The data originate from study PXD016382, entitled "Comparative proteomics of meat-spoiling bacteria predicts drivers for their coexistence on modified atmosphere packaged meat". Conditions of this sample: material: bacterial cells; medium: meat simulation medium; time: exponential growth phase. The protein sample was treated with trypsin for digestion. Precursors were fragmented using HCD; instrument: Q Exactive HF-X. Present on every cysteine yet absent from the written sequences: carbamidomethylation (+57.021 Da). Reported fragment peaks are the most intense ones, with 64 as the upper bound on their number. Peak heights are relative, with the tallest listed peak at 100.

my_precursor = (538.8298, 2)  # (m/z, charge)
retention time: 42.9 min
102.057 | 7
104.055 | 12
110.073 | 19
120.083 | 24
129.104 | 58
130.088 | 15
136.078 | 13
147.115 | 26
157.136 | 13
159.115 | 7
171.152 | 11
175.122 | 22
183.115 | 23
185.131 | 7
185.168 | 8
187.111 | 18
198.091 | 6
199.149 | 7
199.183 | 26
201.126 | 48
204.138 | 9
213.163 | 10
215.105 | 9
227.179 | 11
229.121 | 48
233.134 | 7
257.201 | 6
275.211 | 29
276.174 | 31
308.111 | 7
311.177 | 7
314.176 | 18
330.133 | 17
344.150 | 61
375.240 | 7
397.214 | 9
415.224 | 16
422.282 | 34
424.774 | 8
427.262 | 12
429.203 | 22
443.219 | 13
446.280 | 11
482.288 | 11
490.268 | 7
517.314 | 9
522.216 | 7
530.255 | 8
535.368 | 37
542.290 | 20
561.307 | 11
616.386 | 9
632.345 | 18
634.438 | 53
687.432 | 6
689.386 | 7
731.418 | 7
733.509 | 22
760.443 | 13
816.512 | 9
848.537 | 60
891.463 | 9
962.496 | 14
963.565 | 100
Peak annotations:
147.115 → y1
275.211 → y2
422.282 → y3
535.368 → y4
634.438 → y5
733.509 → y6
848.537 → y7
424.774 → y7^2
963.565 → y8
482.288 → y8^2
229.121 → b2
344.150 → b3
443.219 → b4
542.290 → b5
129.104 → y1-H2O
130.088 → y1-NH3
257.201 → y2-H2O
201.126 → a2
415.224 → a4
171.152 → int VV-CO
185.168 → int VL-CO
187.111 → int DV-CO
199.149 → int VV
213.163 → int VL
215.105 → int DV
276.174 → int FK
314.176 → int DVV
330.133 → int DDV
427.262 → int DVVL
429.203 → int DDVV
120.083 → imm(F)
Likeliest peptide: IDDVVLFKK
Reliability: 0.99
Modifications: none | Molecular formula: C51H85N11O14 | Share of listed intensity explained: 71% | Bond coverage: 8 of 8 | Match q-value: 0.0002 | Measured neutral mass: 1075.645 Da